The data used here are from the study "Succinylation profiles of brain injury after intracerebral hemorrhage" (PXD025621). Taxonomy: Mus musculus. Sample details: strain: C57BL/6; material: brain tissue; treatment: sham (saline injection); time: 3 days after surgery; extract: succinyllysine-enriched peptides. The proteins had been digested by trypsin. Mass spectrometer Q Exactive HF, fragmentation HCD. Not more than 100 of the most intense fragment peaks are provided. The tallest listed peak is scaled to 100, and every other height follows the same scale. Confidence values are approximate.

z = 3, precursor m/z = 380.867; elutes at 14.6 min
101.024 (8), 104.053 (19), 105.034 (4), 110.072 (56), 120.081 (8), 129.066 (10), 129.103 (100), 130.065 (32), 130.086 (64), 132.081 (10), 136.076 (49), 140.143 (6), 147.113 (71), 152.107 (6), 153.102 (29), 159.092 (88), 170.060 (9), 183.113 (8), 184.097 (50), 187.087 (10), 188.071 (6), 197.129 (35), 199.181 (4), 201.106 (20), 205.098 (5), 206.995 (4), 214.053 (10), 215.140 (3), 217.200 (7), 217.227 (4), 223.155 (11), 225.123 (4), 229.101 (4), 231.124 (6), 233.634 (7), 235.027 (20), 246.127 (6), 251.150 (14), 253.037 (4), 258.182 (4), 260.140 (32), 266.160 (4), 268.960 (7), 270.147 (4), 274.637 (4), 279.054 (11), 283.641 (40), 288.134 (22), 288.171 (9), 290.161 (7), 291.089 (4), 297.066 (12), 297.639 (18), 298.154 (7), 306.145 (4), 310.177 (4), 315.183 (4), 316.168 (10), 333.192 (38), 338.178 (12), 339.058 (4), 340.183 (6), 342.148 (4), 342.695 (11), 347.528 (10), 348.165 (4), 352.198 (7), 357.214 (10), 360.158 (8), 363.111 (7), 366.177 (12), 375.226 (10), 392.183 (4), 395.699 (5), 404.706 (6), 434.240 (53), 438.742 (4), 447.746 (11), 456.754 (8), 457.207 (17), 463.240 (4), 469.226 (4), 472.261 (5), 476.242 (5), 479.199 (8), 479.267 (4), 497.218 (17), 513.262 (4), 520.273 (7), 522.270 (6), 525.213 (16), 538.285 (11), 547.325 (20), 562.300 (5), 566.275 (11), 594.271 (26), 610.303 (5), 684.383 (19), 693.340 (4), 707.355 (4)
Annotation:
147.113  y1 +K
333.192  y2 +W
434.240  y3 +T
547.325  y4 +I
684.383  y5 +H
342.695  y5^2
456.754  y6^2 +K[Succinyl]
522.270  y7^2 +M
229.101  b2 +PM
457.207  b3 +K[Succinyl]
594.271  b4 +H
297.639  b4^2
707.355  b5 +I
404.706  b6^2 +T
129.103  y1-H2O
130.086  y1-NH3
315.183  y2-H2O
316.168  y2-NH3
447.746  y6-H2O^2
513.262  y7-H2O^2
395.699  b6-H2O^2
201.106  a2
566.275  a4
352.198  int(HIT)
497.218  int(MK[Succinyl]H)
610.303  int(MK[Succinyl]HI)
104.053  Imm-M
110.072  Imm-H
159.092  Imm-W
Leading candidate: PMK[Succinyl]HITWK [0.90]
Modifications: succinylation on K3
Molecular formula: C53H81N13O13S
Explained intensity: 50%
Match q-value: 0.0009
Order not shown by the fragments: none